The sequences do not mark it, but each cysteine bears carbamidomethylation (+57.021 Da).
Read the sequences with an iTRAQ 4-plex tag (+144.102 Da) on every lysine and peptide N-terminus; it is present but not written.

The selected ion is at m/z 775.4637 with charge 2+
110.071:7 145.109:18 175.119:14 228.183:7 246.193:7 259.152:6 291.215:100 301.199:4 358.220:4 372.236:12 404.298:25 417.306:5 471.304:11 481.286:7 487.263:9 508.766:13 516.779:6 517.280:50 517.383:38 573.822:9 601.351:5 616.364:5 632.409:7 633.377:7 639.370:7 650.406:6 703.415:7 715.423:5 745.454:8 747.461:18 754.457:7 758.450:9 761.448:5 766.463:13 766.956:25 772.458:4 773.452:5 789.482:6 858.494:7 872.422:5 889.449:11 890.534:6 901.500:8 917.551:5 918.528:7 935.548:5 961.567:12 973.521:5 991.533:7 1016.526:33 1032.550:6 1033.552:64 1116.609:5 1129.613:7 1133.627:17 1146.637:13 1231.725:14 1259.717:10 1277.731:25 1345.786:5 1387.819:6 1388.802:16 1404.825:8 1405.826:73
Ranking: {"KSEREDLIK": "99%"}
Modified residues: only the fixed ones
Chemical formula: C59[13C]9H120N17[15N]3O20
Calculated mass: 1548.9201 Da
Precursor error: -4.7 ppm
Intensity explained: 58%
Backbone bonds with an ion: 7 of 8
From protein: Cytochrome c, testis-specific (Cyct, P00015)
Position in protein: 89-97
Taxon: Mus musculus
Order not fixed by the main ion series: S2-E3
Ion assignments: 291.215 (y1) | 404.298 (y2) | 517.383 (y3) | 632.409 (y4) | 761.448 (y5) | 917.551 (y6) | 1133.627 (y8) | 417.306 (b1) | 633.377 (b3) | 789.482 (b4) | 918.528 (b5) | 1033.552 (b6) | 517.280 (b6++) | 1146.637 (b7) | 573.822 (b7++) | 1259.717 (b8) | 1116.609 (y8-NH3) | 772.458 (b4-NH3) | 901.500 (b5-NH3) | 1016.526 (b6-NH3) | 508.766 (b6-NH3++) | 1129.613 (b7-NH3) | 890.534 (a5) | 1231.725 (a8) | 766.463 (prec-H2O++) | 766.956 (prec-NH3++) | 145.109 (whole tag)

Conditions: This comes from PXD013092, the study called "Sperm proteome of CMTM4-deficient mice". The sample was obtained from Mus musculus. Conditions of this sample: material: sperm; itraq mix: Cmtm4 knockout and wild type. The protease used was trypsin. The mass spectrometer was Q Exactive.